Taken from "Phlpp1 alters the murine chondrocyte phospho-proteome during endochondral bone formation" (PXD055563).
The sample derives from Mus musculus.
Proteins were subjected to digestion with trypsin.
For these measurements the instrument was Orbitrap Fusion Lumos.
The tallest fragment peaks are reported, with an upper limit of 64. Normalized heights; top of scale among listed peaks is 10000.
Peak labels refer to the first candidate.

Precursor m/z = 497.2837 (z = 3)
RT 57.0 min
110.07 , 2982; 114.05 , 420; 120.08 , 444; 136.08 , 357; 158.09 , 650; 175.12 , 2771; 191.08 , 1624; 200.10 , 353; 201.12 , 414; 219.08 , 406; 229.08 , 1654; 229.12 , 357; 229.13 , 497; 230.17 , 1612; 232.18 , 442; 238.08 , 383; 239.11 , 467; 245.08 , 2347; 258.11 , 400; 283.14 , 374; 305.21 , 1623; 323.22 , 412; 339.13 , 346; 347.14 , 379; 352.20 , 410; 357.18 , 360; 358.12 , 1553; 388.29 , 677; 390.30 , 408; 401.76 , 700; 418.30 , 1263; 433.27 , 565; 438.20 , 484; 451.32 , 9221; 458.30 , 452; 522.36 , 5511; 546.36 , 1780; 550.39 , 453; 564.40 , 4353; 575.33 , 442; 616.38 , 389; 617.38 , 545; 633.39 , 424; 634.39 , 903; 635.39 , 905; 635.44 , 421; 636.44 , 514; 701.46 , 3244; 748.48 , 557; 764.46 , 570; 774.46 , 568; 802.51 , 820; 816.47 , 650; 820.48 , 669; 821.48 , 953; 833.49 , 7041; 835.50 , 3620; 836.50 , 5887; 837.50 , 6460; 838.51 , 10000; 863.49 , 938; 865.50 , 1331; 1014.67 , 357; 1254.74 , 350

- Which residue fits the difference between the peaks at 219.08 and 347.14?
  For a gap of 128.06, the match is glutamine (Q), with residue mass 128.06.

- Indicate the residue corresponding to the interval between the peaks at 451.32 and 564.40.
  Gap of 113.08 observed, consistent with residue mass 113.08 for leucine or isoleucine (L/I).

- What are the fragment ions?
  - imm(H), 110.07
- a2, 191.08
- b2, 219.08
- b3-CH4SO, 283.14
- intact tag, 305.21
- b3, 347.14
- int LTH, 352.20
- int QEV, 357.18
- y4 2+, 401.76
- y1, 451.32
- y5 2+, 458.30
- y2, 564.40
- y3, 701.46
- y4, 802.51
- y6, 1014.67
- y8-NH3, 1254.74

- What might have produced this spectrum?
  1) M[Oxidation]AQEVLTHLK[TMTpro]: secure

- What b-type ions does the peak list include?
  b2 and b3.